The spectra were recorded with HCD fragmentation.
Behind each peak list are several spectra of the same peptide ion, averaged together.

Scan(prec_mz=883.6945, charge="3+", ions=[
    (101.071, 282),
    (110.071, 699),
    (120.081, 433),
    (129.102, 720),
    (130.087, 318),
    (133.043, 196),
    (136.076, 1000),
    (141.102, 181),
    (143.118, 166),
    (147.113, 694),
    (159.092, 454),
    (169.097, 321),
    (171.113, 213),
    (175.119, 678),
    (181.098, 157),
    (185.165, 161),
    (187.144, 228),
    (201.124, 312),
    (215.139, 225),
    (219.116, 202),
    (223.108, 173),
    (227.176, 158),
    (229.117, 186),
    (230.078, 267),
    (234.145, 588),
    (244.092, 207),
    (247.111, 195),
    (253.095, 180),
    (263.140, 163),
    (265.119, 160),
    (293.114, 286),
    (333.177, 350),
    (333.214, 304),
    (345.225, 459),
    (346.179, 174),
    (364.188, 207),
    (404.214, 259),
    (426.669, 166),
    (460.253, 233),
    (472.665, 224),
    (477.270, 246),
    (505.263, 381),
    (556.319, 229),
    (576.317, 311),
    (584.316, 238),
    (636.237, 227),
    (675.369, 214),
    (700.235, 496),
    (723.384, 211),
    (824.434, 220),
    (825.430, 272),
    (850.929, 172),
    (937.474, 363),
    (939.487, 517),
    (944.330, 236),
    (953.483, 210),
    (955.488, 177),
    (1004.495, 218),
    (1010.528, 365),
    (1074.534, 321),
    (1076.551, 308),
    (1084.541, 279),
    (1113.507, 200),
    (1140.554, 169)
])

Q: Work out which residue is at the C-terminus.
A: K, that is, lysine.

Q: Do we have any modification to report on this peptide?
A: Yes, oxidation on M4, oxidation on M8 and carbamidomethylation on C14.

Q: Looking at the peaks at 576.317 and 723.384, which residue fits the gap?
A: With a residue mass of 147.068, phenylalanine (F) matches the gap of 147.067.

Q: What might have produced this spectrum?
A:
#1 NDAM[Oxidation]HDPM[Oxidation]VNESYC[Carbamidomethyl]ETFGWVSK (99%)

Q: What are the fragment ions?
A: 147.113 y1 +K | 234.145 y2 +S | 333.214 y3 +V | 576.317 y5 +GW | 723.384 y6 +F | 824.434 y7 +T | 953.483 y8 +E | 1113.507 y9 +C[Carbamidomethyl] | 230.078 b2 +ND | 700.235 b6 | 944.330 b8 +PM[Oxidation] | 472.665 b8++ | 129.102 y1-H2O | 130.087 y1-NH3 | 636.237 b6-CH4SO | 110.071 immonium H | 120.081 immonium F | 133.043 immonium C(cam) | 136.076 immonium Y | 159.092 immonium W

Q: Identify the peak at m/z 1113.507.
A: The annotation at m/z 1113.507 is y9, which stands for the last 9 residues (CETFGWVSK), charge 1+.

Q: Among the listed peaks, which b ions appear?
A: b2, b6 and b8.